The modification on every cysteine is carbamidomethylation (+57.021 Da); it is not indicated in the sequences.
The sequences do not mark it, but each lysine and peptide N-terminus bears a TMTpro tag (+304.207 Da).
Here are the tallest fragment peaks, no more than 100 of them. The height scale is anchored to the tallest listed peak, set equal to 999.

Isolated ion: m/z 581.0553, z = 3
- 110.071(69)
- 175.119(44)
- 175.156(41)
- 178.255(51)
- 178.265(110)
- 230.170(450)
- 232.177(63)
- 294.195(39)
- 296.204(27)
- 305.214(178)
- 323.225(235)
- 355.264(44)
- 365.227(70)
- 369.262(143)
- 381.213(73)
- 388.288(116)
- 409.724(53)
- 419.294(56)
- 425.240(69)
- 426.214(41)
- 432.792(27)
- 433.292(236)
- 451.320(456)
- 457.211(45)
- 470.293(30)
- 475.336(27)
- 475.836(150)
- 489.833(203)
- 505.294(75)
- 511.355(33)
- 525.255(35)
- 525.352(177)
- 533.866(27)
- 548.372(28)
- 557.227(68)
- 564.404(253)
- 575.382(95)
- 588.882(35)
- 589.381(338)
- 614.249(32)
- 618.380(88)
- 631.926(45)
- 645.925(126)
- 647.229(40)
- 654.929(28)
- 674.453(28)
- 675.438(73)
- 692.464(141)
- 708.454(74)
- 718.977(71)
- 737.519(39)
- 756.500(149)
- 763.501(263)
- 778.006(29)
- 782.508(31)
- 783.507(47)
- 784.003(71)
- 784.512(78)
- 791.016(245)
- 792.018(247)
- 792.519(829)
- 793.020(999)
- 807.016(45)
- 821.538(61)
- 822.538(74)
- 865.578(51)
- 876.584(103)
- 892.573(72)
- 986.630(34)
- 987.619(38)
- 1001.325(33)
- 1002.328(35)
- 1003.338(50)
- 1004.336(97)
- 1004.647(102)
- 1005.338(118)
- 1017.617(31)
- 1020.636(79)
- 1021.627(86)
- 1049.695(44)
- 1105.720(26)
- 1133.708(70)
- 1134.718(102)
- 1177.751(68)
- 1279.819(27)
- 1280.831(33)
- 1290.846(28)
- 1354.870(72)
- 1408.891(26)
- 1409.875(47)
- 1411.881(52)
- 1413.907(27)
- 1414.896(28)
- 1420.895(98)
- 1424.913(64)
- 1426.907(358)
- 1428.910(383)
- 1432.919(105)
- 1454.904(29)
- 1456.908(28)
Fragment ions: 451.320: y1; 564.404: y2; 692.464: y3; 763.501: y4; 876.584: y5; 1004.647: y6; 737.519: b1; 369.262: b1^2+; 865.578: b2; 433.292: b2^2+; 489.833: b3^2+; 1049.695: b4; 525.352: b4^2+; 1177.751: b5; 589.381: b5^2+; 1290.846: b6; 645.925: b6^2+; 674.453: y3-H2O; 675.438: y3-NH3; 987.619: y6-NH3; 575.382: precursor-NH3^3+; 305.214: whole tag
Leading candidate: KQLAQIK
Confidence: confident
Elemental formula: C61[13C]21H144N14[15N]6O19 | Calculated monoisotopic mass: 1740.1443 Da | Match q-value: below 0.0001 | Measured neutral mass: 1740.144 Da | Order not fixed by the main ion series: none

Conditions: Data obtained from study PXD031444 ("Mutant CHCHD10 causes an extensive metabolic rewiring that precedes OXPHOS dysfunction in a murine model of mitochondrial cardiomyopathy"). Taxon: Mus musculus. Digestion protease: trypsin. Data were collected with HCD fragmentation on Orbitrap Fusion Lumos.